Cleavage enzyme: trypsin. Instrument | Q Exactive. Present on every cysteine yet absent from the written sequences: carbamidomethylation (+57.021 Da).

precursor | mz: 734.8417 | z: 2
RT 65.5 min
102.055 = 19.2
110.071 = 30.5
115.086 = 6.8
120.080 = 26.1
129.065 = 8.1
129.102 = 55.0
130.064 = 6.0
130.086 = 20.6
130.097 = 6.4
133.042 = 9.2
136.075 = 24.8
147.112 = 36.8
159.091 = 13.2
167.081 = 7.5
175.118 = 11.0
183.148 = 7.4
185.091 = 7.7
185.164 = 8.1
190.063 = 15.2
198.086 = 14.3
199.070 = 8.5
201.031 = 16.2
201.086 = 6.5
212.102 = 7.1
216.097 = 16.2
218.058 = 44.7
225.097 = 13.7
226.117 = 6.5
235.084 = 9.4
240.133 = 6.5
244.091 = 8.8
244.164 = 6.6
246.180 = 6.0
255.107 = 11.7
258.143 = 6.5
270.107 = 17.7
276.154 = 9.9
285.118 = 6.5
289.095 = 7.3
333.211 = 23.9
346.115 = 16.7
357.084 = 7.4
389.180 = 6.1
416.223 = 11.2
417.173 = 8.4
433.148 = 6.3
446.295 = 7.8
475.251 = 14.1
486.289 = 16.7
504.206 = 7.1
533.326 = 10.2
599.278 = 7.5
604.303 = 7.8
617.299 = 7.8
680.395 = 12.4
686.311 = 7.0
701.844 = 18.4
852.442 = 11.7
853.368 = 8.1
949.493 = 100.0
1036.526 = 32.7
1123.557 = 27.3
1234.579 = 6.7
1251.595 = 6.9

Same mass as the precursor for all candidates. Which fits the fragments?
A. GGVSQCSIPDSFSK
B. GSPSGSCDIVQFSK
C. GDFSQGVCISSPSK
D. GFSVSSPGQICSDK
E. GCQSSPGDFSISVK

Option E: GCQSSPGDFSISVK. b and y ions that find a matching peak: 1 for A, 1 for B, 1 for C, 1 for D and 14 for E.

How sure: 0.99
Labelled peaks:
- 147.112: y1
- 246.180: y2
- 333.211: y3
- 446.295: y4
- 533.326: y5
- 680.395: y6
- 852.442: y8
- 949.493: y9
- 475.251: y9++
- 1036.526: y10
- 1123.557: y11
- 218.058: b2
- 346.115: b3
- 433.148: b4
- 129.102: y1-H2O
- 130.086: y1-NH3
- 1234.579: y12-NH3
- 190.063: a2
- 167.081: int(SP-H2O)
- 185.091: int(SP)
- 198.086: int(QS-H2O)
- 216.097: int(QS)
- 270.107: int(PGD)
- 289.095: int(CQ)
- 417.173: int(PGDF)
- 504.206: int(PGDFS)
- 120.080: immonium F
- 133.042: immonium C(cam)